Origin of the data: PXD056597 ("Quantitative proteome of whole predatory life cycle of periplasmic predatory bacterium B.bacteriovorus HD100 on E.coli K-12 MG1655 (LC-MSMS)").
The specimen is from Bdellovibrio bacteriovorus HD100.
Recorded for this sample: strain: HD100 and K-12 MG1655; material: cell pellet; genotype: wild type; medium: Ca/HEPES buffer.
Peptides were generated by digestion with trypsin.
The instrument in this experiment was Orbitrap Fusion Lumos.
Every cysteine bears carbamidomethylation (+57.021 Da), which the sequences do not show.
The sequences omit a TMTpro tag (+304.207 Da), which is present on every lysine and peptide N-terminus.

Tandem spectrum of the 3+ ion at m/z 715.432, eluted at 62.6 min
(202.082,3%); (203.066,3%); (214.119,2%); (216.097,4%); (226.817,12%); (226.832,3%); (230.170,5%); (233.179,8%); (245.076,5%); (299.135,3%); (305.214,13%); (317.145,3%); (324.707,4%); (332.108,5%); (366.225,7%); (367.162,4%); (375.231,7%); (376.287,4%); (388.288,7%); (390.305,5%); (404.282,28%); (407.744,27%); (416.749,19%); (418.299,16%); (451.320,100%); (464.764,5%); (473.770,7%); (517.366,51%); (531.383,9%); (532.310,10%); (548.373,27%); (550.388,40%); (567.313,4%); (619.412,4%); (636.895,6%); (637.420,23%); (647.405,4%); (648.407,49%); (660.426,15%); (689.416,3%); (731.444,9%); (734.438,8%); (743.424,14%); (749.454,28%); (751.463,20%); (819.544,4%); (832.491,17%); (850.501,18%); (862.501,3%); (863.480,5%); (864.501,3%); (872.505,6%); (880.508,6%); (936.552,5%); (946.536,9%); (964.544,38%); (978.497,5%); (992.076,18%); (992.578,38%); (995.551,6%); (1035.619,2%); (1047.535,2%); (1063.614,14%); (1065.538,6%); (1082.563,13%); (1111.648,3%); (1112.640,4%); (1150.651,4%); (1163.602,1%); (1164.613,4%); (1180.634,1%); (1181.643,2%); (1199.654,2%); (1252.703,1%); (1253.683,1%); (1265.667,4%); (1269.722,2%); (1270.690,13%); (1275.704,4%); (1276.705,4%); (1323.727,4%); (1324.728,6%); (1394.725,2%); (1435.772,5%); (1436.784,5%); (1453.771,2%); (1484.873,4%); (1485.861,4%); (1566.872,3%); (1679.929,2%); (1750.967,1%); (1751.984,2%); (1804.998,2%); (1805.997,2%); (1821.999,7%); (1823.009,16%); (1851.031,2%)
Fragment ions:
| m/z | ion |
|---|---|
| 451.32 | y1 |
| 548.37 | y2 |
| 418.30 | b1 |
| 660.43 | b3 |
| 305.21 | tag ion |
| 531.38 | b2 |
| 636.90 | y5^2 |
| 872.51 | b5 |
| 390.31 | a1 |
| 1164.61 | b7 |
| 1484.87 | y7 |
Interpretation: LIEPDYEKPK (0.99)
Theoretical neutral mass: 2143.2710 Da; Intensity explained: 21%; Backbone bonds with an ion: 7 of 9; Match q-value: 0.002; Source protein: OmpR/PhoB-type domain-containing protein (Bd3743, Q6MH20); Protein's organism: Bdellovibrio bacteriovorus; Stretches of unproven order: P4-D5, Y6-E7
Likely also present: VIMTTNVSDENSVK [z=3] - b2 517.37, y2 550.39, y3 637.42, b3 648.41, b4 749.45, y4 751.46, b5 850.50, y5 880.51, b6 964.54, b7 1063.61, y7 1082.56, b8 1150.65, b9 1265.67, b10 1394.73